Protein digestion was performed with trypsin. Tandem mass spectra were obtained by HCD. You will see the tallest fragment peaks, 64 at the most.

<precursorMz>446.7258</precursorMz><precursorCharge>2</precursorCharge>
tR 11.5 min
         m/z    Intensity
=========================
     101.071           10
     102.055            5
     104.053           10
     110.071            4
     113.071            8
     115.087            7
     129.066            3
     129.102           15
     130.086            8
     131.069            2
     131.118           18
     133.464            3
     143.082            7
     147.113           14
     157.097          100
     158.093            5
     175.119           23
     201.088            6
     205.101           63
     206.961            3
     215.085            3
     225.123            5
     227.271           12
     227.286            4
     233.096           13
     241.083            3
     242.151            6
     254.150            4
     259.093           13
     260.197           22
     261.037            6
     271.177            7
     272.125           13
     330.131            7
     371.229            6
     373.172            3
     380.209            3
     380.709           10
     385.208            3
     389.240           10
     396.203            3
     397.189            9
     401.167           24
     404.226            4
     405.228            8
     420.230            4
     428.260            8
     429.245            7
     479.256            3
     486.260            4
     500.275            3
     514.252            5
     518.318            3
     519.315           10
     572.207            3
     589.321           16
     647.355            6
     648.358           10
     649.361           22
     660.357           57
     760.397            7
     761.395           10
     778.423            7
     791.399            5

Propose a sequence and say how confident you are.
* TMAAEEIK (high)

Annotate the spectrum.
147.113 is y1, 260.197 is y2, 389.240 is y3, 589.321 is y5, 660.357 is y6, 791.399 is y7, 396.203 is y7++, 233.096 is b2, 129.102 is y1-H2O, 130.086 is y1-NH3, 371.229 is y3-H2O, 500.275 is y4-H2O, 215.085 is b2-H2O, 205.101 is a2, 272.125 is AAE internal, 330.131 is AEE internal, 401.167 is AAEE internal, 102.055 is immonium E, 104.053 is immonium M

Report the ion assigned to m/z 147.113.
The peak at m/z 147.113 is the ion y1, which here means the last residue (K), charge 1+.

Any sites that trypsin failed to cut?
No site was missed.

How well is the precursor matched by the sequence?
The theoretical m/z is 446.7259, which gives an error of -0.1 ppm.

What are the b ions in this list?
b2.